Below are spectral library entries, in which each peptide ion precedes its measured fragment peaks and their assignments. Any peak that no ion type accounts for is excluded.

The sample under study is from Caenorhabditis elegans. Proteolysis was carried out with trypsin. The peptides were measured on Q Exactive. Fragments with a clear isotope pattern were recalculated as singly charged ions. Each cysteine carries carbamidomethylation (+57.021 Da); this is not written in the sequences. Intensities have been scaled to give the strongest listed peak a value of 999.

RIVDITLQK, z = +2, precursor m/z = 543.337
m/z: 147.113 Int.: 394 y(1)
m/z: 257.160 Int.: 140 y(2)-H2O
m/z: 258.145 Int.: 172 y(2)-NH3
m/z: 275.172 Int.: 65 y(2)
m/z: 484.289 Int.: 199 b(4)
m/z: 534.824 Int.: 122 parent-NH3++
m/z: 597.372 Int.: 110 b(5)
m/z: 602.388 Int.: 25 y(5)
m/z: 680.408 Int.: 111 b(6)-H2O
m/z: 698.419 Int.: 328 b(6)
m/z: 783.509 Int.: 97 a(7)
m/z: 811.498 Int.: 230 b(7)
m/z: 939.563 Int.: 203 b(8)
m/z: 1085.667 Int.: 999 parent
Est. probability: 0.99

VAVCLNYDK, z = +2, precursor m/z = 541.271
m/z: 143.117 Int.: 669 a(2)
m/z: 147.112 Int.: 214 y(1)
m/z: 171.113 Int.: 999 b(2)
m/z: 425.200 Int.: 125 y(3)
m/z: 539.242 Int.: 235 y(4)
m/z: 652.336 Int.: 246 y(5)
m/z: 812.362 Int.: 622 y(6)
m/z: 911.427 Int.: 292 y(7)
m/z: 982.467 Int.: 114 y(8)
Est. probability: 0.99